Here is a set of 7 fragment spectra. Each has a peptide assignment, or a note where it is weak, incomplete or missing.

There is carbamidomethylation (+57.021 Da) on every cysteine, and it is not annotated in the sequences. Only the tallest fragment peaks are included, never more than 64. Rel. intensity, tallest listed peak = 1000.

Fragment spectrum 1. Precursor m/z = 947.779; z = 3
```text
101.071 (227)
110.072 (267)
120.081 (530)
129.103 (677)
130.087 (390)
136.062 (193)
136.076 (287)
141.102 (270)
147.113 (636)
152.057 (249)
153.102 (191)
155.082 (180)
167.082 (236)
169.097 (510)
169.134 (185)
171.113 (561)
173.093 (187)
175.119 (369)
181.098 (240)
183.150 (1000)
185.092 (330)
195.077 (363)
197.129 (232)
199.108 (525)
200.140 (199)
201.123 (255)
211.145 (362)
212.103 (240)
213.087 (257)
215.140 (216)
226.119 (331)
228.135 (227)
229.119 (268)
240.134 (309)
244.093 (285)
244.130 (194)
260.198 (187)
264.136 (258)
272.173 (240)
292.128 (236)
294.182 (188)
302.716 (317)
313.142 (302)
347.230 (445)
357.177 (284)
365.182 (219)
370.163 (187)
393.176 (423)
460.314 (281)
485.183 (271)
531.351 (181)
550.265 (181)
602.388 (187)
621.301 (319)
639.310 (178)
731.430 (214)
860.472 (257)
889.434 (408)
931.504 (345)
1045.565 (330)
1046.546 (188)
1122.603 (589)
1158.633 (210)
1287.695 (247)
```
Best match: [Acetyl]-ST[Phospho]PT[Phospho]PAASGTATPIVELNAEEAALSLK
Posterior probability: 25%
Also possible: [Acetyl]-ST[Phospho]PTPAASGTAT[Phospho]PIVELNAEEAALSLK [10%]; [Acetyl]-STPT[Phospho]PAASGTAT[Phospho]PIVELNAEEAALSLK [10%]; [Acetyl]-S[Phospho]TPT[Phospho]PAASGTATPIVELNAEEAALSLK [10%]
Localization is not certain.
Ions assigned for the leading candidate:
```text
101.071 (227) (n/a)
110.072 (267) (n/a)
120.081 (530) (n/a)
129.103 (677) (y1-H2O)
130.087 (390) (y1-NH3)
136.062 (193) (n/a)
136.076 (287) (n/a)
141.102 (270) (n/a)
147.113 (636) (y1)
152.057 (249) (n/a)
153.102 (191) (n/a)
155.082 (180) (n/a)
167.082 (236) (n/a)
169.097 (510) (n/a)
169.134 (185) (n/a)
171.113 (561) (n/a)
173.093 (187) (n/a)
175.119 (369) (n/a)
181.098 (240) (n/a)
183.150 (1000) (n/a)
185.092 (330) (n/a)
195.077 (363) (n/a)
197.129 (232) (n/a)
199.108 (525) (n/a)
200.140 (199) (n/a)
201.123 (255) (n/a)
211.145 (362) (n/a)
212.103 (240) (n/a)
213.087 (257) (b2-H3PO4)
215.140 (216) (n/a)
226.119 (331) (n/a)
228.135 (227) (n/a)
229.119 (268) (n/a)
240.134 (309) (int PAA)
244.093 (285) (n/a)
244.130 (194) (n/a)
260.198 (187) (y2)
264.136 (258) (n/a)
272.173 (240) (n/a)
292.128 (236) (n/a)
294.182 (188) (n/a)
302.716 (317) (n/a)
313.142 (302) (n/a)
347.230 (445) (y3)
357.177 (284) (int ELN)
365.182 (219) (n/a)
370.163 (187) (n/a)
393.176 (423) (n/a)
460.314 (281) (y4)
485.183 (271) (n/a)
531.351 (181) (y5)
550.265 (181) (n/a)
602.388 (187) (y6)
621.301 (319) (n/a)
639.310 (178) (n/a)
731.430 (214) (y7)
860.472 (257) (y8)
889.434 (408) (n/a)
931.504 (345) (y9)
1045.565 (330) (y10)
1046.546 (188) (n/a)
1122.603 (589) (n/a)
1158.633 (210) (y11)
1287.695 (247) (y12)
```

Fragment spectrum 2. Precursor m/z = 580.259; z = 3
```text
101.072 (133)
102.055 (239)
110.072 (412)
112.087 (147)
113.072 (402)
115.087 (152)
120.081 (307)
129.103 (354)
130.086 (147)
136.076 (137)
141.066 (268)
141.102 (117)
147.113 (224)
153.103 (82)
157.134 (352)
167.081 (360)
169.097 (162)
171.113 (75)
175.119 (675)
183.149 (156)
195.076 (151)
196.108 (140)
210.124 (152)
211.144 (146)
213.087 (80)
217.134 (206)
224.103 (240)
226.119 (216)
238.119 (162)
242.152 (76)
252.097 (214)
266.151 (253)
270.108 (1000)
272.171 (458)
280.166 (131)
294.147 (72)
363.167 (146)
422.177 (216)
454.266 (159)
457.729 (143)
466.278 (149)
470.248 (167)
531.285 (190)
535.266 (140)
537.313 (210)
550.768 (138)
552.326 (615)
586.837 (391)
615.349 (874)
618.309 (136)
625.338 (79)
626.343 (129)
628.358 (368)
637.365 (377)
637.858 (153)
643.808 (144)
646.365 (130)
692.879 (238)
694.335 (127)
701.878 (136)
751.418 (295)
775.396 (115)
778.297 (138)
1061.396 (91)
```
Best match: S[Phospho]AETS[Phospho]PVRPALGHTR
Posterior probability: 99%
Molecular formula: C66H113N23O28P2
Ions assigned:
```text
101.072 (133) (n/a)
102.055 (239) (Imm-E)
110.072 (412) (Imm-H)
112.087 (147) (Imm-R-NH3)
113.072 (402) (n/a)
115.087 (152) (n/a)
120.081 (307) (n/a)
129.103 (354) (n/a)
130.086 (147) (n/a)
136.076 (137) (n/a)
141.066 (268) (b2-H3PO4)
141.102 (117) (n/a)
147.113 (224) (n/a)
153.103 (82) (n/a)
157.134 (352) (n/a)
167.081 (360) (n/a)
169.097 (162) (n/a)
171.113 (75) (n/a)
175.119 (675) (y1)
183.149 (156) (n/a)
195.076 (151) (n/a)
196.108 (140) (n/a)
210.124 (152) (n/a)
211.144 (146) (n/a)
213.087 (80) (n/a)
217.134 (206) (n/a)
224.103 (240) (n/a)
226.119 (216) (n/a)
238.119 (162) (n/a)
242.152 (76) (int ALG)
252.097 (214) (n/a)
266.151 (253) (n/a)
270.108 (1000) (b3-H3PO4)
272.171 (458) (n/a)
280.166 (131) (n/a)
294.147 (72) (n/a)
363.167 (146) (n/a)
422.177 (216) (n/a)
454.266 (159) (y8²⁺)
457.729 (143) (n/a)
466.278 (149) (n/a)
470.248 (167) (y4)
531.285 (190) (n/a)
535.266 (140) (n/a)
537.313 (210) (n/a)
550.768 (138) (n/a)
552.326 (615) (y10²⁺)
586.837 (391) (y11-H3PO4²⁺)
615.349 (874) (n/a)
618.309 (136) (n/a)
625.338 (79) (n/a)
626.343 (129) (n/a)
628.358 (368) (n/a)
637.365 (377) (y12-H3PO4²⁺)
637.858 (153) (n/a)
643.808 (144) (n/a)
646.365 (130) (n/a)
692.879 (238) (n/a)
694.335 (127) (n/a)
701.878 (136) (y13-H3PO4²⁺)
751.418 (295) (y7)
775.396 (115) (n/a)
778.297 (138) (n/a)
1061.396 (91) (n/a)
```

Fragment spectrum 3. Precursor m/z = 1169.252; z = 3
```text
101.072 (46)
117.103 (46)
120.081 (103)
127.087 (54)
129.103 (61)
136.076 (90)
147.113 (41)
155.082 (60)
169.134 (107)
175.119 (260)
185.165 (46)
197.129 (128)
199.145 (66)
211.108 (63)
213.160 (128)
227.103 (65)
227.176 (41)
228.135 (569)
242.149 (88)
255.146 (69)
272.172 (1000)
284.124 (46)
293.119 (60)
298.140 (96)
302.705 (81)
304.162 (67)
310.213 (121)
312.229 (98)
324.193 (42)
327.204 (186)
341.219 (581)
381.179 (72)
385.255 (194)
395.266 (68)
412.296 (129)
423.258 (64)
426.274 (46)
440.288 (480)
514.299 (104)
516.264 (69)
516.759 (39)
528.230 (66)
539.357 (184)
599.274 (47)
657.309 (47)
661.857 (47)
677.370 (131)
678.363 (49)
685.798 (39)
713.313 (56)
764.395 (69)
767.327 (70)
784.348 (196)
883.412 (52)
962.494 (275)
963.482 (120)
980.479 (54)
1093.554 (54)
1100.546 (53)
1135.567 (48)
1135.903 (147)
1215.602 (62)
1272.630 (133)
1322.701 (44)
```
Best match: VQLVVPEATEANAPVLLVYEGPSS[Phospho]PTSYEIPR
Posterior probability: 80%
Also possible: VQLVVPEATEANAPVLLVYEGPS[Phospho]SPTSYEIPR [5%]
Localization is not certain.
Ions assigned for the leading candidate:
```text
101.072 (46) (Imm-Q)
117.103 (46) (n/a)
120.081 (103) (n/a)
127.087 (54) (int GP-CO)
129.103 (61) (n/a)
136.076 (90) (Imm-Y)
147.113 (41) (n/a)
155.082 (60) (int GP)
169.134 (107) (int VP-CO)
175.119 (260) (y1)
185.165 (46) (int LV-CO)
197.129 (128) (int VP)
199.145 (66) (int VV)
211.108 (63) (b2-NH3)
213.160 (128) (int LV)
227.103 (65) (int PE)
227.176 (41) (int LL)
228.135 (569) (b2)
242.149 (88) (int QL)
255.146 (69) (y2-NH3)
272.172 (1000) (y2)
284.124 (46) (int EGP)
293.119 (60) (n/a)
298.140 (96) (int PEA)
302.705 (81) (n/a)
304.162 (67) (n/a)
310.213 (121) (int PVL)
312.229 (98) (int LVV)
324.193 (42) (b3-NH3)
327.204 (186) (n/a)
341.219 (581) (b3)
381.179 (72) (n/a)
385.255 (194) (y3)
395.266 (68) (n/a)
412.296 (129) (a4)
423.258 (64) (b4-NH3)
426.274 (46) (n/a)
440.288 (480) (b4)
514.299 (104) (y4)
516.264 (69) (y9-H3PO4²⁺)
516.759 (39) (n/a)
528.230 (66) (int PEATE)
539.357 (184) (b5)
599.274 (47) (n/a)
657.309 (47) (n/a)
661.857 (47) (n/a)
677.370 (131) (y5)
678.363 (49) (n/a)
685.798 (39) (y12²⁺)
713.313 (56) (n/a)
764.395 (69) (y6)
767.327 (70) (n/a)
784.348 (196) (n/a)
883.412 (52) (n/a)
962.494 (275) (y8)
963.482 (120) (n/a)
980.479 (54) (n/a)
1093.554 (54) (y30³⁺)
1100.546 (53) (n/a)
1135.567 (48) (n/a)
1135.903 (147) (n/a)
1215.602 (62) (y11-H3PO4)
1272.630 (133) (y12-H3PO4)
1322.701 (44) (b13)
```

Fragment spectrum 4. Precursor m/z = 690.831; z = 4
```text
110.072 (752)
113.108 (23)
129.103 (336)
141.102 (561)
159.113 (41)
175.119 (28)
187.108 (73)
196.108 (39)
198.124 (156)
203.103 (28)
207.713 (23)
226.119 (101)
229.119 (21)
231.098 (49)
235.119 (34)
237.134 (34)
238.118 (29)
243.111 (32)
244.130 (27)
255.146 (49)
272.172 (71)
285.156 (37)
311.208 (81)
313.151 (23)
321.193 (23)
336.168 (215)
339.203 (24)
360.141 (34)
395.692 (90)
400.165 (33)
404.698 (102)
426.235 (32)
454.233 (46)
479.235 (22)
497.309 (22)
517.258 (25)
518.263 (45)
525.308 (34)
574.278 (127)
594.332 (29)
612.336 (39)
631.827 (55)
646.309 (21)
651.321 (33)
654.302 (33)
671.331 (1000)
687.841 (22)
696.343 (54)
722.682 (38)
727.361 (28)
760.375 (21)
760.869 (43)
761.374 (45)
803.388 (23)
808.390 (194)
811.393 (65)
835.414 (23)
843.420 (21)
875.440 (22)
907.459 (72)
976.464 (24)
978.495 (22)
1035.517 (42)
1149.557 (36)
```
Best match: VSS[Phospho]KIDVSDKTEELNGAVHPGMNPR
Posterior probability: 90%
Also possible: VSSKIDVS[Phospho]DKTEELNGAVHPGMNPR [5%]
Localization is not certain.
Molecular formula: C112H187N34O43PS
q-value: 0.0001
Ions assigned for the leading candidate:
```text
110.072 (752) (Imm-H)
113.108 (23) (n/a)
129.103 (336) (n/a)
141.102 (561) (n/a)
159.113 (41) (a2)
175.119 (28) (y1)
187.108 (73) (b2)
196.108 (39) (n/a)
198.124 (156) (n/a)
203.103 (28) (int TE-CO)
207.713 (23) (n/a)
226.119 (101) (n/a)
229.119 (21) (int ID)
231.098 (49) (int TE)
235.119 (34) (int HP)
237.134 (34) (int VH)
238.118 (29) (n/a)
243.111 (32) (int NGA)
244.130 (27) (int DK)
255.146 (49) (y2-NH3)
272.172 (71) (y2)
285.156 (37) (int LNG)
311.208 (81) (n/a)
313.151 (23) (n/a)
321.193 (23) (n/a)
336.168 (215) (y6²⁺)
339.203 (24) (n/a)
360.141 (34) (int TEE)
395.692 (90) (n/a)
400.165 (33) (int PGMN)
404.698 (102) (y7²⁺)
426.235 (32) (n/a)
454.233 (46) (y8²⁺)
479.235 (22) (n/a)
497.309 (22) (b5-H3PO4)
517.258 (25) (y4)
518.263 (45) (y10²⁺)
525.308 (34) (n/a)
574.278 (127) (y5)
594.332 (29) (n/a)
612.336 (39) (b6-H3PO4)
631.827 (55) (y12²⁺)
646.309 (21) (n/a)
651.321 (33) (y18³⁺)
654.302 (33) (y6-NH3)
671.331 (1000) (y6)
687.841 (22) (y13-NH3²⁺)
696.343 (54) (y13²⁺)
722.682 (38) (y20³⁺)
727.361 (28) (n/a)
760.375 (21) (y21³⁺)
760.869 (43) (y14²⁺)
761.374 (45) (y14²⁺+i)
803.388 (23) (n/a)
808.390 (194) (y7)
811.393 (65) (y15²⁺)
835.414 (23) (n/a)
843.420 (21) (n/a)
875.440 (22) (y16²⁺)
907.459 (72) (y8)
976.464 (24) (y18²⁺)
978.495 (22) (y9)
1035.517 (42) (y10)
1149.557 (36) (y11)
```

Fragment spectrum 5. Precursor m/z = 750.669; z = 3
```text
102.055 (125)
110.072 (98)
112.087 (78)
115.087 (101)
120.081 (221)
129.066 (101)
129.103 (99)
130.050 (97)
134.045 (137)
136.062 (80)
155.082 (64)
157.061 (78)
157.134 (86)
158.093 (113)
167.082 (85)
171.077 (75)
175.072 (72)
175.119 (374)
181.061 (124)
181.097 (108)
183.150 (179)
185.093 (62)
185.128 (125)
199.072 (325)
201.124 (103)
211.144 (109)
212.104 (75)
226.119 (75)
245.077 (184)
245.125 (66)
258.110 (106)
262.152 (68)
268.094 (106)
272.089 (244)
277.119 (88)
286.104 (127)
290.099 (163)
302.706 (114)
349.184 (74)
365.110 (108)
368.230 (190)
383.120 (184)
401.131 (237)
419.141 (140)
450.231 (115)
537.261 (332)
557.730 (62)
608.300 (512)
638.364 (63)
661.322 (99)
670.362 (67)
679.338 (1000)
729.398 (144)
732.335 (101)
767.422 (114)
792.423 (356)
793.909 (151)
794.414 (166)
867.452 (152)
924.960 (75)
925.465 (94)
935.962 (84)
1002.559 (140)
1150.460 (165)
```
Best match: [Acetyl]-SSSDFETERS[Phospho]PLLAASTSSR
Posterior probability: 85%
Also possible: [Acetyl]-SSSDFET[Phospho]ERSPLLAASTSSR [10%]
Localization is not certain.
Molecular formula: C89H145N26O40P
Ions assigned for the leading candidate:
```text
102.055 (125) (a1)
110.072 (98) (n/a)
112.087 (78) (Imm-R-NH3)
115.087 (101) (n/a)
120.081 (221) (Imm-F)
129.066 (101) (n/a)
129.103 (99) (n/a)
130.050 (97) (b1)
134.045 (137) (n/a)
136.062 (80) (n/a)
155.082 (64) (n/a)
157.061 (78) (int SS-H2O)
157.134 (86) (int LA-CO)
158.093 (113) (y1-NH3)
167.082 (85) (n/a)
171.077 (75) (n/a)
175.072 (72) (int SS)
175.119 (374) (y1)
181.061 (124) (n/a)
181.097 (108) (n/a)
183.150 (179) (int PL-CO)
185.093 (62) (n/a)
185.128 (125) (int LA)
199.072 (325) (b2-H2O)
201.124 (103) (n/a)
211.144 (109) (int PL)
212.104 (75) (n/a)
226.119 (75) (n/a)
245.077 (184) (n/a)
245.125 (66) (y2-NH3)
258.110 (106) (n/a)
262.152 (68) (y2)
268.094 (106) (n/a)
272.089 (244) (int SSD-H2O)
277.119 (88) (int FE)
286.104 (127) (b3-H2O)
290.099 (163) (int SSD)
302.706 (114) (n/a)
349.184 (74) (y3)
365.110 (108) (n/a)
368.230 (190) (n/a)
383.120 (184) (n/a)
401.131 (237) (b4-H2O)
419.141 (140) (b4)
450.231 (115) (y4)
537.261 (332) (y5)
557.730 (62) (n/a)
608.300 (512) (y6)
638.364 (63) (n/a)
661.322 (99) (y7-H2O)
670.362 (67) (n/a)
679.338 (1000) (y7)
729.398 (144) (n/a)
732.335 (101) (n/a)
767.422 (114) (n/a)
792.423 (356) (y8)
793.909 (151) (y15-H3PO4²⁺)
794.414 (166) (y15-H3PO4²⁺+i)
867.452 (152) (y16-H3PO4²⁺)
924.960 (75) (y17-H3PO4²⁺)
925.465 (94) (y17-H3PO4²⁺+i)
935.962 (84) (n/a)
1002.559 (140) (y10)
1150.460 (165) (b10-H3PO4)
```

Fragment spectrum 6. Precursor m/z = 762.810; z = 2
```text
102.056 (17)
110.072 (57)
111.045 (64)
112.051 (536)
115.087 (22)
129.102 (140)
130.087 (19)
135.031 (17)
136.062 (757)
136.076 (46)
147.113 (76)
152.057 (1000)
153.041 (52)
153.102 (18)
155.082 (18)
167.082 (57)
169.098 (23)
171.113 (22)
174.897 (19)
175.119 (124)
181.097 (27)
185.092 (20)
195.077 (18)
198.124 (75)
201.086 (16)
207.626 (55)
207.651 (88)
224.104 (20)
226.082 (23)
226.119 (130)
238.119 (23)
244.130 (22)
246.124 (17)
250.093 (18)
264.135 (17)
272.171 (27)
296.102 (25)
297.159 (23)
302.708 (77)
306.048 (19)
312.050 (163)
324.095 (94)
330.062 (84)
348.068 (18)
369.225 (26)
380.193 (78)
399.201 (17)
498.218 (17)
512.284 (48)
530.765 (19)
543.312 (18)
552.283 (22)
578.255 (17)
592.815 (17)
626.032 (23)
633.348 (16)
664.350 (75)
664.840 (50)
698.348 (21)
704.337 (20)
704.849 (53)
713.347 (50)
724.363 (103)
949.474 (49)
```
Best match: S[Phospho]GVAT[Phospho]PQPDLHDK
Posterior probability: 90%
Molecular formula: C58H95N17O27P2
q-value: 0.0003
Ions assigned:
```text
102.056 (17) (n/a)
110.072 (57) (Imm-H)
111.045 (64) (n/a)
112.051 (536) (n/a)
115.087 (22) (n/a)
129.102 (140) (y1-H2O)
130.087 (19) (y1-NH3)
135.031 (17) (n/a)
136.062 (757) (n/a)
136.076 (46) (n/a)
147.113 (76) (y1)
152.057 (1000) (n/a)
153.041 (52) (n/a)
153.102 (18) (n/a)
155.082 (18) (n/a)
167.082 (57) (n/a)
169.098 (23) (n/a)
171.113 (22) (n/a)
174.897 (19) (n/a)
175.119 (124) (n/a)
181.097 (27) (n/a)
185.092 (20) (n/a)
195.077 (18) (n/a)
198.124 (75) (n/a)
201.086 (16) (n/a)
207.626 (55) (n/a)
207.651 (88) (n/a)
224.104 (20) (n/a)
226.082 (23) (n/a)
226.119 (130) (b3-H3PO4)
238.119 (23) (n/a)
244.130 (22) (y2-H2O)
246.124 (17) (n/a)
250.093 (18) (n/a)
264.135 (17) (n/a)
272.171 (27) (n/a)
296.102 (25) (a3)
297.159 (23) (b4-H3PO4)
302.708 (77) (n/a)
306.048 (19) (n/a)
312.050 (163) (n/a)
324.095 (94) (b3)
330.062 (84) (n/a)
348.068 (18) (n/a)
369.225 (26) (n/a)
380.193 (78) (n/a)
399.201 (17) (y3)
498.218 (17) (n/a)
512.284 (48) (y4)
530.765 (19) (n/a)
543.312 (18) (n/a)
552.283 (22) (y10-H3PO4²⁺)
578.255 (17) (n/a)
592.815 (17) (n/a)
626.032 (23) (n/a)
633.348 (16) (n/a)
664.350 (75) (n/a)
664.840 (50) (n/a)
698.348 (21) (n/a)
704.337 (20) (n/a)
704.849 (53) (n/a)
713.347 (50) (n/a)
724.363 (103) (y6)
949.474 (49) (y8)
```

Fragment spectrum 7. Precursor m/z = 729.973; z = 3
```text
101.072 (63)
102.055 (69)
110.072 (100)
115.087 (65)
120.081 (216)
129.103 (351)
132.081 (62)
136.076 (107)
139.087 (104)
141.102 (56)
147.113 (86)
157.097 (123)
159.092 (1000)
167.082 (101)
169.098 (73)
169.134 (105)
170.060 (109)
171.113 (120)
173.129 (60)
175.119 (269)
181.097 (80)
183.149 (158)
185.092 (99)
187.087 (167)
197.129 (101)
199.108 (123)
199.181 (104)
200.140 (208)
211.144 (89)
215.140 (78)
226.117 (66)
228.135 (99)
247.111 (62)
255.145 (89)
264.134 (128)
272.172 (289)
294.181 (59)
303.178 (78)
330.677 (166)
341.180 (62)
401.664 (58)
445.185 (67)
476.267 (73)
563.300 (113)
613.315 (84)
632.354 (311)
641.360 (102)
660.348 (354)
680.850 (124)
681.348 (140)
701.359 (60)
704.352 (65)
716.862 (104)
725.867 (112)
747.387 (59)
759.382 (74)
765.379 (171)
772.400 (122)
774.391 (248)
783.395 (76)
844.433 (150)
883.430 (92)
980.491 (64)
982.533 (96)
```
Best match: [Gln->pyro-Glu]-QFWPS[Phospho]SRPQS[Phospho]PSPSGFPR
Posterior probability: 45%
Also possible: [Gln->pyro-Glu]-QFWPSS[Phospho]RPQS[Phospho]PSPSGFPR [35%]; [Gln->pyro-Glu]-QFWPS[Phospho]S[Phospho]RPQSPSPSGFPR [5%]
Localization is not certain.
Ions assigned for the leading candidate:
```text
101.072 (63) (Imm-Q)
102.055 (69) (n/a)
110.072 (100) (n/a)
115.087 (65) (n/a)
120.081 (216) (Imm-F)
129.103 (351) (n/a)
132.081 (62) (n/a)
136.076 (107) (n/a)
139.087 (104) (n/a)
141.102 (56) (n/a)
147.113 (86) (n/a)
157.097 (123) (n/a)
159.092 (1000) (Imm-W)
167.082 (101) (n/a)
169.098 (73) (n/a)
169.134 (105) (n/a)
170.060 (109) (n/a)
171.113 (120) (n/a)
173.129 (60) (n/a)
175.119 (269) (y1)
181.097 (80) (n/a)
183.149 (158) (n/a)
185.092 (99) (n/a)
187.087 (167) (n/a)
197.129 (101) (n/a)
199.108 (123) (n/a)
199.181 (104) (n/a)
200.140 (208) (n/a)
211.144 (89) (n/a)
215.140 (78) (n/a)
226.117 (66) (n/a)
228.135 (99) (n/a)
247.111 (62) (n/a)
255.145 (89) (y2-NH3)
264.134 (128) (n/a)
272.172 (289) (y2)
294.181 (59) (n/a)
303.178 (78) (n/a)
330.677 (166) (y6²⁺)
341.180 (62) (n/a)
401.664 (58) (n/a)
445.185 (67) (b3)
476.267 (73) (y4)
563.300 (113) (y5)
613.315 (84) (n/a)
632.354 (311) (n/a)
641.360 (102) (n/a)
660.348 (354) (y6)
680.850 (124) (n/a)
681.348 (140) (n/a)
701.359 (60) (n/a)
704.352 (65) (n/a)
716.862 (104) (n/a)
725.867 (112) (n/a)
747.387 (59) (y7)
759.382 (74) (n/a)
765.379 (171) (n/a)
772.400 (122) (n/a)
774.391 (248) (n/a)
783.395 (76) (n/a)
844.433 (150) (y8)
883.430 (92) (n/a)
980.491 (64) (n/a)
982.533 (96) (n/a)
```

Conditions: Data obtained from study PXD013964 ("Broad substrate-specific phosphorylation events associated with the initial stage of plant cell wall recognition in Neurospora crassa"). The sample was prepared from Neurospora crassa. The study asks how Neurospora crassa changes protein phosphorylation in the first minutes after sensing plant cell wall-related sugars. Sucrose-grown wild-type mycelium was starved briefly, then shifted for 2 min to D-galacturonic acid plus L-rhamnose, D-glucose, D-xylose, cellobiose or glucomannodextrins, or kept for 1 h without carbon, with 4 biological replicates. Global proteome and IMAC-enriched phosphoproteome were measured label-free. The protease used was trypsin. The instrument in this experiment was Q Exactive.